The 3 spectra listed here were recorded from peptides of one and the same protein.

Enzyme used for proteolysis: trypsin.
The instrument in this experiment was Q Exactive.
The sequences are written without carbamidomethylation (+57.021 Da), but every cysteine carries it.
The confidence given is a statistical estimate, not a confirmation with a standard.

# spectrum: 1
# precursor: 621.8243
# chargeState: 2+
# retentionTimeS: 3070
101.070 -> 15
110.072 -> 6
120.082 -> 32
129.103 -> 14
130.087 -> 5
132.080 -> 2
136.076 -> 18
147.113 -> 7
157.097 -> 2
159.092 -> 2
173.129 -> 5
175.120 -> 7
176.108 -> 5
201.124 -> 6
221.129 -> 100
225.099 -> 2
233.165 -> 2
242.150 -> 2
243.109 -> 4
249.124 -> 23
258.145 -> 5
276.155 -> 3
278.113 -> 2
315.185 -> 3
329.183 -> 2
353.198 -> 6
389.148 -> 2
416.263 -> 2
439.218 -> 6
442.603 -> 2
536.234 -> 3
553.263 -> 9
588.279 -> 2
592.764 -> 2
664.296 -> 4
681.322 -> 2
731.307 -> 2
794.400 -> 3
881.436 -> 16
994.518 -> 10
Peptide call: TFLSLQNYEK
Confidence: confident
Identified fragments:
- 221.129: a2
- 120.082: imm(F)
- 249.124: b2
- 136.076: imm(Y)
- 881.436: y7
- 101.070: imm(Q)
- 129.103: y1-H2O
- 994.518: y8
- 553.263: y4
- 147.113: y1
- 439.218: y3
- 201.124: internal LS
- 173.129: internal LS-CO
- 130.087: y1-NH3
- 258.145: y2-H2O
- 243.109: internal QN
- 664.296: y5-NH3
- 276.155: y2
- 794.400: y6
- 536.234: y4-NH3
- 681.322: y5
- 329.183: internal SLQ
- 278.113: internal NY
- 242.150: internal LQ

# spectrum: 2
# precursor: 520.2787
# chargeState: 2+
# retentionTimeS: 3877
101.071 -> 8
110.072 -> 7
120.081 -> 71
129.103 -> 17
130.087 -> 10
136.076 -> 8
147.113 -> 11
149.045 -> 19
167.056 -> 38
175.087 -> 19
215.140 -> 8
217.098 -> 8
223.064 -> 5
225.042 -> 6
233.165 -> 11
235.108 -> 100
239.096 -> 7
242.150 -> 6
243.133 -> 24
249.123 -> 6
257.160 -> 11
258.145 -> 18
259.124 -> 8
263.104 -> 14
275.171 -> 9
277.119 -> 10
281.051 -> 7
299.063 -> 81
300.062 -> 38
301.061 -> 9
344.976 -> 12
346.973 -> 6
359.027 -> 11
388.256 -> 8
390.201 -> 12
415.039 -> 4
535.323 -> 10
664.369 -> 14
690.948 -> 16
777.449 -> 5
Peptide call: DFIEFLQK
Confidence: confident
Identified fragments:
- 235.108: a2
- 120.081: imm(F)
- 258.145: y2-NH3
- 129.103: y1-H2O
- 263.104: b2
- 664.369: y5
- 390.201: internal FIE
- 147.113: y1
- 257.160: y2-H2O
- 130.087: y1-NH3
- 535.323: y4
- 275.171: y2
- 388.256: y3
- 101.071: imm(Q)
- 777.449: y6

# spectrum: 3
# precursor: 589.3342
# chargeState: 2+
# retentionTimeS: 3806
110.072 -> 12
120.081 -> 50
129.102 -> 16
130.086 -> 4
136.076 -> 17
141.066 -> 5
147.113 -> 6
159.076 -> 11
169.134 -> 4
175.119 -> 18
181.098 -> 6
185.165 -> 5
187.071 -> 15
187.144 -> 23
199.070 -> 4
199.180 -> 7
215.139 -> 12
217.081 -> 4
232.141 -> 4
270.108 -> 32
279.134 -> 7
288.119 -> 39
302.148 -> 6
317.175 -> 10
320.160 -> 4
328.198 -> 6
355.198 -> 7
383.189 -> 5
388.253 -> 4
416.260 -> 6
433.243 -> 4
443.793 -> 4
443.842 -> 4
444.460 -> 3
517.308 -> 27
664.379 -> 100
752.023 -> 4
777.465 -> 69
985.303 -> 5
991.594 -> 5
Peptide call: ADTLLFTALGR
Confidence: confident
Identified fragments:
- 664.379: y6
- 777.465: y7
- 120.081: imm(F)
- 288.119: b3
- 270.108: b3-H2O
- 517.308: y5
- 187.144: internal TL-CO
- 175.119: y1
- 187.071: b2
- 215.139: internal TL
- 159.076: a2
- 328.198: y3-NH3
- 416.260: y4
- 302.148: internal FTA-H2O
- 991.594: y9
- 383.189: b4-H2O
- 433.243: internal LFTA
- 217.081: internal DT
- 232.141: y2
- 320.160: internal FTA
- 199.070: internal DT-H2O

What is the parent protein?
TPR repeat-containing protein TP_0095 (FUT82_03915, A0A0B7GRR9, Treponema phagedenis).

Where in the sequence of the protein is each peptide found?
TFLSLQNYEK (94-103), ADTLLFTALGR (401-411), DFIEFLQK (476-483).

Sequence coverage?
The sequence coverage is 29 of 622 residues, equal to 5%.